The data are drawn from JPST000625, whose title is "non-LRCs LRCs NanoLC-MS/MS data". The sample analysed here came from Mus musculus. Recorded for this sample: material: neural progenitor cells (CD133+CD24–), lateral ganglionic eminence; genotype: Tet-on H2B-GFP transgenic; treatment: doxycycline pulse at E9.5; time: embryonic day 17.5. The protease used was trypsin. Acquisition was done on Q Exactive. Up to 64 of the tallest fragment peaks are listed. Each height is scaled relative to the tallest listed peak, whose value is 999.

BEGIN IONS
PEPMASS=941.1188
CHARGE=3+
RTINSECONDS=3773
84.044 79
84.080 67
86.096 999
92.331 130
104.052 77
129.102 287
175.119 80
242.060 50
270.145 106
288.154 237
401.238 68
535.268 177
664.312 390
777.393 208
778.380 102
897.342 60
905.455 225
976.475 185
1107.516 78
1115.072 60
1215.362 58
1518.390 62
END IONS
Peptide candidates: {"SSILLDVKPWDDETDMAQLETC[Carbamidomethyl]VR": "90%"}
PTMs: carbamidomethylation on C22 | Precursor error: +1.3 ppm | Intensity explained: 79% | Source protein: Elongation factor 1-delta (Eef1d, P57776)
Fragment assignments:
m/z 84.044: imm E-H2O
m/z 84.080: imm K-NH3
m/z 86.096: imm L/I
m/z 104.052: imm M
m/z 175.119: y1+
m/z 270.145: b3-H2O+
m/z 288.154: b3+
m/z 401.238: b4+
m/z 535.268: y4+
m/z 664.312: y5+
m/z 777.393: y6+
m/z 905.455: y7+
m/z 976.475: y8+
m/z 1107.516: y9+